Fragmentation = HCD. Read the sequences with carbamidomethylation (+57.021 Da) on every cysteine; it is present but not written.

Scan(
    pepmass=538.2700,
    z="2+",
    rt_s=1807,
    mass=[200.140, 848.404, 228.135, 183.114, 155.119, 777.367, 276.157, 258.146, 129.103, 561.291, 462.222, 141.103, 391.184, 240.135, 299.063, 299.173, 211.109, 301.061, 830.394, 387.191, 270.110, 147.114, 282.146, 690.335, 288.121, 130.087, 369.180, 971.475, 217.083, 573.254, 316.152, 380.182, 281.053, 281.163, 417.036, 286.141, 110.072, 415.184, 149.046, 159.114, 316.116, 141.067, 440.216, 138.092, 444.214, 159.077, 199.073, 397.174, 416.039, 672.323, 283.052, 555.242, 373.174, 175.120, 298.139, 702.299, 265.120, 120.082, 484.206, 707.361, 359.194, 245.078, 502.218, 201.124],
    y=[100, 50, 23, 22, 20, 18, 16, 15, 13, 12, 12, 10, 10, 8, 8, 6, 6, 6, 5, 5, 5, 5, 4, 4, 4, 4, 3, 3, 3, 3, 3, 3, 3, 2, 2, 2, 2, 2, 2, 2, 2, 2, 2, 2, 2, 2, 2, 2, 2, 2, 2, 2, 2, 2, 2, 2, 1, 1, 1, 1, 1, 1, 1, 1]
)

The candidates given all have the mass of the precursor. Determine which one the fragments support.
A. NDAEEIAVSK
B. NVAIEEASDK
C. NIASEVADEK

The answer is C, NIASEVADEK.

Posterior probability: 0.99
Annotation: 129.103 y1-H2O, 130.087 y1-NH3, 141.067 internal-AS-H2O, 147.114 y1, 159.077 internal-AS, 199.073 internal-SE-H2O, 200.140 a2, 211.109 b2-NH3, 217.083 internal-SE, 228.135 b2, 245.078 internal-DE, 258.146 y2-H2O, 270.110 internal-ASE-H2O, 276.157 y2, 281.163 b3-H2O, 282.146 b3-NH3, 286.141 internal-VAD, 288.121 internal-ASE, 298.139 internal-SEV-H2O, 299.173 b3, 316.116 internal-ADE, 316.152 internal-SEV, 369.180 b4-NH3, 373.174 y3-H2O, 380.182 y7-H2O++, 387.191 internal-ASEV, 391.184 y3, 415.184 internal-EVAD, 444.214 y4-H2O, 462.222 y4, 561.291 y5, 672.323 y6-H2O, 690.335 y6, 777.367 y7, 830.394 y8-H2O, 848.404 y8